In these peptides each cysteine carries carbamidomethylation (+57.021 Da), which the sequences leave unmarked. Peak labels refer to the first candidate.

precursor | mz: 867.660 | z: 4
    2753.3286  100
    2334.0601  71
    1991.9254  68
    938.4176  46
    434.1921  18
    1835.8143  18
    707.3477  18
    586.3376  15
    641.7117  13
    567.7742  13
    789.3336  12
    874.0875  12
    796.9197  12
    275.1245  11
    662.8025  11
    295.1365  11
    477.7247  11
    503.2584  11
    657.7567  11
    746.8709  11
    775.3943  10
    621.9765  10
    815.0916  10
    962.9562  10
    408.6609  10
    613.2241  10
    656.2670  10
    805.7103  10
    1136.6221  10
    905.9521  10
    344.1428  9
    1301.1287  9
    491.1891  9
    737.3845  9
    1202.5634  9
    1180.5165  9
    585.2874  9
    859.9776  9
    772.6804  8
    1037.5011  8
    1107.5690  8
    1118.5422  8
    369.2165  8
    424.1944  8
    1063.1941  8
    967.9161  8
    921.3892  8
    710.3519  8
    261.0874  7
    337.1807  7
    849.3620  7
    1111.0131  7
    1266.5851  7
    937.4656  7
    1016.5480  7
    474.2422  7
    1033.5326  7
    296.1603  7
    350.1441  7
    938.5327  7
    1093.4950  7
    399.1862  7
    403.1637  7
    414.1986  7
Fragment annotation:
707.3477 y5
434.1921 y6^2+ +C
938.4176 y7 +A
1037.5011 y8 +V
567.7742 y9^2+ +P
2334.0601 b22
1301.1287 b25^2+ +PVA
849.3620 y6-H2O
921.3892 y7-NH3
Possible identities: {"MVDACAAHGIKPFYGPFGAIDDPVACEQQFR": 0.60}

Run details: The sample was obtained from Caulobacter vibrioides NA1000. Conditions of this sample: strain: NA1000; material: whole cells. The digest was prepared with trypsin. The instrument used was timsTOF Pro.